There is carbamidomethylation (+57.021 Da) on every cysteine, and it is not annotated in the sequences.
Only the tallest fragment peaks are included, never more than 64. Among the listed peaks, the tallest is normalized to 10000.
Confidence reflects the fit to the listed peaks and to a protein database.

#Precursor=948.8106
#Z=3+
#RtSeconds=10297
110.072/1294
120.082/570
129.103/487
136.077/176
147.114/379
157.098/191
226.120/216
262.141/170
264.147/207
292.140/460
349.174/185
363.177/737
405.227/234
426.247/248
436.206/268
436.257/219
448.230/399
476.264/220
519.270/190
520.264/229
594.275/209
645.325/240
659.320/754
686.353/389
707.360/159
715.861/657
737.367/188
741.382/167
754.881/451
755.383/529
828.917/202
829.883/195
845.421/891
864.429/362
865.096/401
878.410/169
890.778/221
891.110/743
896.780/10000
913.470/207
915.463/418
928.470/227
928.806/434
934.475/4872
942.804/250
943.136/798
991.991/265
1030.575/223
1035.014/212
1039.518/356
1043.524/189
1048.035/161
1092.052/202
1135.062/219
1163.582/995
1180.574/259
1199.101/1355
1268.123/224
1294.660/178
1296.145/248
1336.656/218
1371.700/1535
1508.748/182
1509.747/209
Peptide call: [Carbamyl]-LPGHAGSINEVAFHPDEPIIISASSDK (prob. 99%)
Elemental formula: C125H194N34O42; Calculated mass: 2843.4090 Da; Mass error: +0.3 ppm; Observed mass: 2843.410 Da; Order taken from the database: S7-I8, N9-E10, V11-F13, P15-E17, P18-I20, S22-A23
Assigned peaks: imm. H 110.072, imm. F 120.082, a1 129.103, y1 147.114, b1 157.098, y2 262.141, internal PGH 292.140, y3 349.174, internal PGHA 363.177, y4 436.206, b4 448.230, b5 519.270, y6 594.275, y13^2 686.353, y7 707.360, b14^2 737.367, y14^2 754.881, y14^2 13C 755.383, y24^3 845.421, y25^3 864.429, y26^3 896.780, y17^2 913.470, precursor-H2O^3 942.804, precursor-NH3^3 943.136, y10 1030.575, y19^2 1035.014, y21^2 1135.062, y22^2 1163.582, y23^2 1199.101, y25^2 1296.145, b13 1336.656, y13 1371.700, y14 1508.748, y14 13C 1509.747

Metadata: Biological source: Homo sapiens. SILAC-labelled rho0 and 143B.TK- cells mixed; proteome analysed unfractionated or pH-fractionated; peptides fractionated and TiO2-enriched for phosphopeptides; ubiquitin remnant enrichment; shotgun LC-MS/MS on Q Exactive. Sample conditions: material: cells; strain: 143B.TK- and its rho0 derivative (mixed); method: SILAC labelling, Q Exactive; silac mix: rho0 cells versus parental 143B.TK- cells. Cleaved with trypsin. Spectra were acquired by HCD fragmentation.